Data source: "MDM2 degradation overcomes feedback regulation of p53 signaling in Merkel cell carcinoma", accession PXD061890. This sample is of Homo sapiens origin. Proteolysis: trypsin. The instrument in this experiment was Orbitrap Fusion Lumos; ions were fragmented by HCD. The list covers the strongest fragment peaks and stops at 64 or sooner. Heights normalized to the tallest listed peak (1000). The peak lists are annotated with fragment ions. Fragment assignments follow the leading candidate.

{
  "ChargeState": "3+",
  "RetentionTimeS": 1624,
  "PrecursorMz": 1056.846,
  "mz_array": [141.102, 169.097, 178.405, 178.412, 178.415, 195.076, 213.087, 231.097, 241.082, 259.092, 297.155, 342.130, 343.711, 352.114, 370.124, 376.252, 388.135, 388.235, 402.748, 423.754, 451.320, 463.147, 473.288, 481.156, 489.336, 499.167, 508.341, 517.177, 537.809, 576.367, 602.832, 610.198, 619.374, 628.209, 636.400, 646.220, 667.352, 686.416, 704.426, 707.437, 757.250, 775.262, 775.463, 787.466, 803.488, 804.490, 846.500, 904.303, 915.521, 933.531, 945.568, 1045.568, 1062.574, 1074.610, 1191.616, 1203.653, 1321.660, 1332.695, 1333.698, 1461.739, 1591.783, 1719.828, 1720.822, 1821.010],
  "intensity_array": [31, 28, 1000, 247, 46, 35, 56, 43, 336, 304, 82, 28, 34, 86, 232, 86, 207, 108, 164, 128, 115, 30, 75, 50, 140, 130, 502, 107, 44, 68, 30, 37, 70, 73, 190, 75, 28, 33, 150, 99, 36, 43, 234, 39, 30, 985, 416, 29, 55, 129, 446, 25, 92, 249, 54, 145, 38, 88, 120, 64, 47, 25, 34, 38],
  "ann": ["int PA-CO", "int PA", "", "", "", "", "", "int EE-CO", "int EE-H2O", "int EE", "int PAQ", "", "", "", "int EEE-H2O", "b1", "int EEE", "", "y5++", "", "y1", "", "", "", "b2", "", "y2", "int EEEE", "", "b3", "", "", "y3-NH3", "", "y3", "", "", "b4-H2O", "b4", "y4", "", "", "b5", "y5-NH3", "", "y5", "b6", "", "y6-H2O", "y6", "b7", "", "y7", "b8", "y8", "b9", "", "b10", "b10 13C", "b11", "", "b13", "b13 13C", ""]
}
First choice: (+304.21)-ALSQAAVEEEEEEEEEEEPAQGK(+304.21)
Match probability: 99%
Formula: C120[13C]14H212N28[15N]4O55; Share of listed intensity explained: 70%; Protein match: RRP12-like protein (RRP12, Q5JTH9); Protein positions: 1047-1069; Organism: Homo sapiens